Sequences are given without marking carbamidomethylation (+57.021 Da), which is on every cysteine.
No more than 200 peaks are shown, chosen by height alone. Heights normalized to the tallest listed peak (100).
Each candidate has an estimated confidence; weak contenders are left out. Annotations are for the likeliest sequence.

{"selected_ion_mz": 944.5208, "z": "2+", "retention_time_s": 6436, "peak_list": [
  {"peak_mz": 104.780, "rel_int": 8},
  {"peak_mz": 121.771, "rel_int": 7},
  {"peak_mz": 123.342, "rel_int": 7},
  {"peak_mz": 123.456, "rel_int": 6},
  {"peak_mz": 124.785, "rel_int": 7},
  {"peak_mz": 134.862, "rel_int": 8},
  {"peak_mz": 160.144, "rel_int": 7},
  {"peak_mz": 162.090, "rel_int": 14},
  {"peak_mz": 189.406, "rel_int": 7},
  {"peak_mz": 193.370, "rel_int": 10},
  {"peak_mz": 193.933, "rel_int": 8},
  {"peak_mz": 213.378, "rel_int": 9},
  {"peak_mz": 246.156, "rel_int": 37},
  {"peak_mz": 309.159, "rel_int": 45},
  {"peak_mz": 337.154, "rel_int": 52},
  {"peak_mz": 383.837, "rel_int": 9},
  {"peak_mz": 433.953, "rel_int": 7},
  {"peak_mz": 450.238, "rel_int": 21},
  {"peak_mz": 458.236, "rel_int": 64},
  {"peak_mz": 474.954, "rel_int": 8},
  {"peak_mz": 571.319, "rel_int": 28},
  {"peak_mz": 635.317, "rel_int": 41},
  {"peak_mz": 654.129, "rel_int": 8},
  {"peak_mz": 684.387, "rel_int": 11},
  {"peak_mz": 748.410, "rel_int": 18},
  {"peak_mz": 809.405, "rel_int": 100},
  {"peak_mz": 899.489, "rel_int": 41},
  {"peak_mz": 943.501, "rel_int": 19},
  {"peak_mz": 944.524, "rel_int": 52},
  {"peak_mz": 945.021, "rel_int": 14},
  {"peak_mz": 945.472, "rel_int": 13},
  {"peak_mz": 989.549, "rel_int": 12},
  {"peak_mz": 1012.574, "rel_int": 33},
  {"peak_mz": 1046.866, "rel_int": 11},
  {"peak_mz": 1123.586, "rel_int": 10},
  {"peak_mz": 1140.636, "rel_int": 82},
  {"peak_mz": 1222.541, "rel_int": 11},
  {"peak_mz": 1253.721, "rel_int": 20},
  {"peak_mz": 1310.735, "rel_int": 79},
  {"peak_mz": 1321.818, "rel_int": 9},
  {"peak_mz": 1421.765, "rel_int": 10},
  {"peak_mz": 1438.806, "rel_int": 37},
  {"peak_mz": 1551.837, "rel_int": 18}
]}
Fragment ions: 1140.64 -> y10, 1310.74 -> y12, 458.24 -> y4, 337.15 -> b2, 944.52 -> prec++, 309.16 -> a2, 635.32 -> b5, 899.49 -> y8, 1438.81 -> y13, 246.16 -> y2, 1012.57 -> y9, 571.32 -> y5, 450.24 -> b3, 1253.72 -> y11, 945.02 -> prec++ isotope, 162.09 -> a1, 989.55 -> b8, 1421.77 -> y13-NH3
Best candidate: [Acetyl]-FFLQGIQLNTILPDAR
Estimated probability: 0.99
Elemental formula: C88H138N22O24 | Error: +0.9 ppm | Explained intensity: 67% | Backbone bonds with an ion: 10 of 15 | From protein: Lysosome-associated membrane glycoprotein 1 (LAMP1, P11279) | Precursor neutral mass: 1887.027 Da | Order taken from the database: F1-F2, N9-I11, P13-D14, A15-R16

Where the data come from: The material is from Homo sapiens. The protease used was trypsin. Peptide fragmentation: HCD.